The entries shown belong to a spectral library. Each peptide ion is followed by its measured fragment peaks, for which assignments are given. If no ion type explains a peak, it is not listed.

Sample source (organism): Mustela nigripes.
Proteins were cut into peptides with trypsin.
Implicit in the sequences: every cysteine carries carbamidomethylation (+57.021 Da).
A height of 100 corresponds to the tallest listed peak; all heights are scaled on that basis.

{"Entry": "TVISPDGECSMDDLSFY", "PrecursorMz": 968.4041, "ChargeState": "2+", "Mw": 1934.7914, "masses": [173.128, 182.081, 183.113, 201.123, 314.208, 329.149, 362.101, 399.151, 401.239, 449.132, 559.184, 646.213, 781.374, 799.380, 959.394, 1046.437, 1407.542], "heights": [67, 33, 16, 100, 17, 52, 6, 17, 17, 7, 13, 13, 7, 11, 7, 8, 15], "ion": ["a2+", "y1+", "b2-H2O+", "b2+", "b3+", "y2+", "internal MDD", "internal PDGE", "b4+", "internal SMDD", "internal PDGEC", "internal PDGECS", "b8-H2O+", "b8+", "p-H2O++", "b10+", "b13+"]}
Probability correct: 0.99

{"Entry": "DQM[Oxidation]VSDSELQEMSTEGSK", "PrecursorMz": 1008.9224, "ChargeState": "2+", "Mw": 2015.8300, "masses": [244.092, 291.167, 327.129, 391.126, 608.289, 739.328, 868.373, 979.411, 996.438, 1109.516, 1325.589, 1440.600, 1527.641, 1626.712], "heights": [75, 32, 25, 100, 50, 48, 54, 31, 27, 27, 40, 27, 78, 41], "ion": ["b2+", "y3+", "b3-CH4SO+", "b3+", "y6+", "y7+", "y8+", "y9-NH3+", "y9+", "y10+", "y12+", "y13+", "y14+", "y15+"]}
Probability correct: 0.99

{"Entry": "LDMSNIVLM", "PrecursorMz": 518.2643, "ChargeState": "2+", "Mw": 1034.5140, "masses": [201.124, 229.118, 263.142, 315.112, 315.165, 327.202, 333.122, 360.158, 414.235, 429.177, 446.204, 447.187, 448.150, 533.235, 544.202, 561.232, 646.321, 656.306, 657.293, 674.316, 756.364, 773.389], "heights": [15, 27, 100, 12, 33, 5, 26, 17, 13, 8, 21, 8, 15, 14, 23, 83, 12, 13, 18, 51, 8, 11], "ion": ["a2+", "b2+", "y2+", "internal MSN-H2O", "internal SNI", "internal NIV", "internal MSN", "b3+", "internal SNIV", "b4-H2O+", "internal MSNI", "b4+", "internal DMSN", "a5+", "b5-NH3+", "b5+", "a6+", "b6-H2O+", "b6-NH3+", "b6+", "b7-NH3+", "b7+"]}
Probability correct: 0.98

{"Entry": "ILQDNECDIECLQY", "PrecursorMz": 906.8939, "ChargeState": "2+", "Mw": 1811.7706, "masses": [182.082, 199.181, 227.177, 292.130, 293.112, 310.140, 355.235, 385.156, 402.181, 403.166, 470.264, 518.193, 519.153, 696.325, 713.350, 873.386, 970.402, 971.390, 988.402, 1084.476, 1101.489, 1213.518, 1230.539], "heights": [18, 16, 12, 100, 69, 30, 14, 13, 25, 14, 10, 11, 12, 18, 20, 12, 12, 18, 95, 12, 31, 12, 19], "ion": ["y1+", "a2+", "b2+", "y2-H2O+", "y2-NH3+", "y2+", "b3+", "internal IEC-H2O", "internal CLQ", "internal IEC", "b4+", "internal ECDI", "internal DNEC", "b6-NH3+", "b6+", "b7+", "b8-H2O+", "b8-NH3+", "b8+", "b9-NH3+", "b9+", "b10-NH3+", "b10+"]}
Probability correct: 0.99